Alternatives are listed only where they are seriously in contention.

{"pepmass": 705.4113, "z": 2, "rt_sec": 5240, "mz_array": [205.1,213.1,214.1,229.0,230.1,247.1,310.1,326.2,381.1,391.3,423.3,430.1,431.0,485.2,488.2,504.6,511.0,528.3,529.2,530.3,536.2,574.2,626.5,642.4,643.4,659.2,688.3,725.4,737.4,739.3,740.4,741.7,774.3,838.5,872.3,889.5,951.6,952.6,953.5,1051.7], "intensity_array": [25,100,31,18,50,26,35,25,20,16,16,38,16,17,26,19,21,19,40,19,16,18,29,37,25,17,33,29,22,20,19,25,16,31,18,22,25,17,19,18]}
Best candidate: unidentified
Observed mass: 1408.808 Da

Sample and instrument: Taxonomy: Arabidopsis thaliana. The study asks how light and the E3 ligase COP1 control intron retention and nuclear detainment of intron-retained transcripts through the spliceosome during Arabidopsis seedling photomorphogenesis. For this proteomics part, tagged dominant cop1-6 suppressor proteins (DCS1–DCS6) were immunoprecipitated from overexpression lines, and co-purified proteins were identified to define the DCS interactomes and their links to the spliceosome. The sample: genotype: DCS5 overexpression (YFP tag); treatment: immunoprecipitation bait DCS5 (YFP tag). Digested with trypsin. Fragment spectra were generated by HCD and measured on Orbitrap Fusion. Low-resolution MS/MS; allow 0.5 m/z on fragment masses.